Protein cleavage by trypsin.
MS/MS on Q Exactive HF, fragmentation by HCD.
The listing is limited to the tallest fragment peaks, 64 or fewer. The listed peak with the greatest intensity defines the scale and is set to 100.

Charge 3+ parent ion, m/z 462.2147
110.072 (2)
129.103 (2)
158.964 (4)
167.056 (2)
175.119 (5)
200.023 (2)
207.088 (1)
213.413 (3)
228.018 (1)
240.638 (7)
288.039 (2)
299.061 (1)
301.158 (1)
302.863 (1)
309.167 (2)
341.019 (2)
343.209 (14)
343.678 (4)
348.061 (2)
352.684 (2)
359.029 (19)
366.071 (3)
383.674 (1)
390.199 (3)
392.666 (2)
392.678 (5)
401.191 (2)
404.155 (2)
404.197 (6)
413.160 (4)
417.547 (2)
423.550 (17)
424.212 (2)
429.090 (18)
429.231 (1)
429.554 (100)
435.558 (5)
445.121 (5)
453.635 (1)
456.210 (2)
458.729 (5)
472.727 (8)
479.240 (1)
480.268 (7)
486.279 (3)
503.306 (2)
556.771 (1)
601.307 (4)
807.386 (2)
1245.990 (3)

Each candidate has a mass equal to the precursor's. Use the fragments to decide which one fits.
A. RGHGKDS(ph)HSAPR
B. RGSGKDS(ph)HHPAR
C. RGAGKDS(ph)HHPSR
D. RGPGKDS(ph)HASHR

RGSGKDS(ph)HHPAR, option B.

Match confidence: almost certain, 99%
Interpreted peaks: 175.119 -> y1; 343.209 -> y3; 480.268 -> y4; 240.638 -> y4++; 309.167 -> y5++; 392.666 -> y6++; 486.279 -> b5; 601.307 -> b6; 343.678 -> y6-H3PO4++; 401.191 -> y7-H3PO4++; 807.386 -> b8-H3PO4; 404.197 -> b8-H3PO4++; 472.727 -> b9-H3PO4++; 556.771 -> b11-H3PO4++; 429.554 -> prec-H3PO4+++; 456.210 -> prec-H2O+++; 110.072 -> imm H